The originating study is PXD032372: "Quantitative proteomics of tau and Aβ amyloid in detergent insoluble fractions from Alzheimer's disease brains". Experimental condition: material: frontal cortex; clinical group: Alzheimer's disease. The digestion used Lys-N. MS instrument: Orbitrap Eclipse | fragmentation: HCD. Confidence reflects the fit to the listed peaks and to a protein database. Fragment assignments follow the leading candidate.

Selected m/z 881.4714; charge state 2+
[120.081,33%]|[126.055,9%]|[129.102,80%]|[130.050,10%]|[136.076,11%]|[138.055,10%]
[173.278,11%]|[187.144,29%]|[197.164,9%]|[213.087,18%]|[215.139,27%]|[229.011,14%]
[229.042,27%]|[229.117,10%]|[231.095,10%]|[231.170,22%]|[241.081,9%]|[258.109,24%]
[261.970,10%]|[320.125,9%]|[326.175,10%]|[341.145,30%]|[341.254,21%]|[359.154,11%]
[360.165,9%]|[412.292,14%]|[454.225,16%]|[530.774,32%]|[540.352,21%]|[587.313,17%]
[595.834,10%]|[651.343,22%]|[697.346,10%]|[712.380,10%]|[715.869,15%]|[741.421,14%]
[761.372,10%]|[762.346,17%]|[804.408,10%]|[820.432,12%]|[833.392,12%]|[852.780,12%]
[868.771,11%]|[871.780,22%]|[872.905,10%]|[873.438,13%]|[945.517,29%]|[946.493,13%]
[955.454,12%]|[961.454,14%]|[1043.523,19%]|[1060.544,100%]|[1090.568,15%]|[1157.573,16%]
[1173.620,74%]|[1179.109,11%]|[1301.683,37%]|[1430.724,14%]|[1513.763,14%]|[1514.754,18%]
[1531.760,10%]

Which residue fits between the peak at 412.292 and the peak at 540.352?
Between the peaks lies a gap of 128.060, matching glutamine (Q), for which the residue mass is 128.059.

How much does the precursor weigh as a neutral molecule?
From (m/z − 1.00728) × 2 we get 1760.928 Da.

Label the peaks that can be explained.
y(2) 231.170, b(3) 341.254, b(4) 412.292, b(5) 540.352, b(7) 741.421, b(9) 945.517, b(10) 1060.544, b(10)²⁺ 530.774, b(11) 1173.620, b(11)²⁺ 587.313, b(12) 1301.683, b(12)²⁺ 651.343, b(13) 1430.724, b(13)²⁺ 715.869, b(14) 1531.760, y(8)-H2O 946.493, b(10)-NH3 1043.523, b(14)-H2O 1513.763, b(14)-NH3 1514.754, int. TL-CO 187.144, int. ET-H2O 213.087, int. TL 215.139, int. DL 229.117, int. ET 231.095, int. QE 258.109, int. GFD 320.125, int. QET-H2O 341.145, int. QET 359.154, imm(F) 120.081

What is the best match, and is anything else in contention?
  KVLAQNSGFDLQETLV | 99%

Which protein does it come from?
T-complex protein 1 subunit zeta (CCT6A, P40227), residues 449 to 464.

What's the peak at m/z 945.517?
At m/z 945.517 the ion is b(9), which denotes the first 9 residues (KVLAQNSGF), charge 1+.